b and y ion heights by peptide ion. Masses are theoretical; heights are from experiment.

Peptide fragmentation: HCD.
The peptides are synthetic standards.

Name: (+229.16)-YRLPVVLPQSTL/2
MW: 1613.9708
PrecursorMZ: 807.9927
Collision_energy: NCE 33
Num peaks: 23
132.102 2 y1
233.150 16 y2
320.182 4 y3
393.234 8 b1
448.240 4 y4
479.308 25 b6²⁺
535.850 65 b7²⁺
545.293 100 y5
549.335 7 b2
584.376 27 b8²⁺
648.406 75 b9²⁺
658.377 17 y6
662.419 6 b3
691.922 53 b10²⁺
742.445 37 b11²⁺
757.445 1 y7
858.540 11 b5
953.567 2 y9
957.608 30 b6
1070.692 95 b7
1222.752 2 y11
1295.804 8 b9
1382.836 3 b10

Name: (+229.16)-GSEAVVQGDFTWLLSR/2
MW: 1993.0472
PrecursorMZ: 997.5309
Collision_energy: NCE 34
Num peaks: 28
175.119 38 y1
262.151 16 y2
287.192 19 b1
374.224 21 b2
375.235 17 y3
488.319 14 y4
503.266 69 b3
574.303 77 b4
661.349 10 y11²⁺
673.372 100 b5
772.440 58 b6
775.446 7 y6
810.923 1 y14²⁺
900.499 28 b7
922.515 66 y7
957.520 5 b8
1037.542 5 y8
1072.547 36 b9
1094.563 17 y9
1219.616 4 b10
1222.621 17 y10
1320.663 8 b11
1321.690 23 y11
1420.758 5 y12
1491.795 6 y13
1506.743 2 b12
1619.827 1 b13
1620.838 1 y14

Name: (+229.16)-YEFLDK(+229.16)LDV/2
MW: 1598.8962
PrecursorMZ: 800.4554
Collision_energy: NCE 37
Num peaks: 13
393.234 37 b1
522.276 54 b2
627.860 31 b6²⁺
669.345 38 b3
684.402 20 b7²⁺
703.455 58 y4
741.916 100 b8²⁺
782.429 17 b4
818.482 21 y5
897.456 77 b5
931.566 10 y6
1078.635 16 y7
1207.677 11 y8

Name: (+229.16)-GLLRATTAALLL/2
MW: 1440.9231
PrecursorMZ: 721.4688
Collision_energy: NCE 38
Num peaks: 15
132.102 2 y1
245.186 16 y2
287.192 2 b1
400.276 2 b2
421.276 1 b6²⁺
471.800 3 b7²⁺
507.319 17 b8²⁺
513.360 2 b3
542.837 85 b9²⁺
599.379 100 b10²⁺
655.922 39 b11²⁺
1013.630 3 b8
1042.662 1 y10
1084.668 15 b9
1197.752 13 b10

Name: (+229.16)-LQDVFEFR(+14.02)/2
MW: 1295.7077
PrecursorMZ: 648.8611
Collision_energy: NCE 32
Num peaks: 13
189.135 68 y1
336.203 82 y2
343.254 47 b1
471.313 20 b2
586.340 100 b3
612.314 6 y4
685.408 45 b4
711.382 70 y5
826.409 18 y6
832.477 27 b5
954.468 29 y7
961.519 77 b6
1108.588 17 b7

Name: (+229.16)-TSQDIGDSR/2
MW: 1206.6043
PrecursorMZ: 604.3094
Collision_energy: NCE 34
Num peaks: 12
175.119 8 y1
262.151 100 y2
331.218 4 b1
418.250 3 b2
546.308 3 b3
547.283 28 y5
661.335 38 b4
774.419 5 b5
831.441 2 b6
877.401 2 y8
946.468 57 b7
1033.500 2 b8

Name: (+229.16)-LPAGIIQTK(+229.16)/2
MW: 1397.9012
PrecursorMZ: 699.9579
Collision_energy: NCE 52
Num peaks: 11
343.254 100 b1
376.276 42 y1
440.307 8 b2
477.323 31 y2
511.344 11 b3
568.366 28 b4
605.382 15 y3
681.450 6 b5
718.466 7 y4
794.534 1 b6
888.572 2 y6

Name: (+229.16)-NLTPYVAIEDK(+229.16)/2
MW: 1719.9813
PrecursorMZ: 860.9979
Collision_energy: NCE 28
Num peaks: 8
344.213 20 b1
376.276 80 y1
457.297 40 b2
558.345 100 b3
804.466 20 y5
1163.651 100 y8
1264.699 20 y9
1345.720 20 b10

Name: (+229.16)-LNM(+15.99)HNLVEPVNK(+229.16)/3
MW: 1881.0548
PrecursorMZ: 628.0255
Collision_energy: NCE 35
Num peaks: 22
343.254 1 b1
343.724 10 y4²⁺
371.199 13 b4²⁺
376.276 13 y1
428.221 100 b5²⁺
457.297 6 b2
484.763 45 b6²⁺
490.319 32 y2
534.297 9 b7²⁺
589.387 12 y3
598.818 6 b8²⁺
604.333 8 b3
686.440 79 y4
713.390 2 y10²⁺
741.392 6 b4
815.482 27 y5
855.434 4 b5
914.551 14 y6
968.518 3 b6
1027.635 4 y7
1067.587 2 b7
1196.630 3 b8

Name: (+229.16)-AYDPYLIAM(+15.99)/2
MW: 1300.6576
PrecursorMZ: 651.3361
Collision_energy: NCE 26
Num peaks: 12
166.053 34 y1
237.090 64 y2
350.174 13 y3
463.258 3 y4
464.271 2 b2
579.298 29 b3
676.350 11 b4
838.401 2 y7
839.414 58 b5
952.498 100 b6
1065.582 62 b7
1136.619 20 b8

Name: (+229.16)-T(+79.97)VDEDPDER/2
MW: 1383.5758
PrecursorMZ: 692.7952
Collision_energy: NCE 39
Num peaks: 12
175.119 21 y1
304.162 100 y2
411.184 5 b1
516.241 65 y4
625.280 3 b3
631.268 2 y5
754.322 2 b4
760.311 4 y6
869.349 7 b5
875.338 3 y7
974.406 3 y8
1081.429 1 b7

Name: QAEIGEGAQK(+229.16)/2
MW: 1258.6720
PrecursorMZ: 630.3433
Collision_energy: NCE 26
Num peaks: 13
200.103 12 b2
329.146 23 b3
376.276 24 y1
442.230 21 b4
466.274 9 y7²⁺
504.334 30 y2
530.795 11 y8²⁺
575.371 8 y3
632.393 67 y4
761.435 22 y5
818.457 100 y6
931.541 29 y7
1060.584 13 y8

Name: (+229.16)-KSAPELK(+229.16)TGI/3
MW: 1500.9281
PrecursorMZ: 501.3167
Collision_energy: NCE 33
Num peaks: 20
132.102 5 y1
189.123 8 y2
290.171 13 y3
307.197 3 b4²⁺
371.718 4 b5²⁺
380.760 1 y5²⁺
428.260 6 b6²⁺
445.297 23 b2
493.808 34 y7²⁺
516.334 100 b3
529.326 1 y8²⁺
606.889 57 b7²⁺
647.429 25 y4
657.413 6 b8²⁺
685.924 6 b9²⁺
742.430 14 b5
760.513 18 y5
855.514 1 b6
889.556 7 y6
986.608 4 y7

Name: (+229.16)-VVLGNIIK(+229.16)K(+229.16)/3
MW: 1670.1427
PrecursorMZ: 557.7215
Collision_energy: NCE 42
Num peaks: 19
329.239 38 b1
367.270 4 y2²⁺
376.276 100 y1
423.812 4 y3²⁺
428.307 25 b2
480.355 3 y4²⁺
537.376 5 y5²⁺
541.391 12 b3
565.887 13 y6²⁺
598.413 7 b4
622.429 16 y7²⁺
648.444 4 b8²⁺
671.963 21 y8²⁺
712.456 17 b5
733.534 9 y2
825.540 7 b6
846.618 7 y3
938.624 3 b7
1130.766 5 y6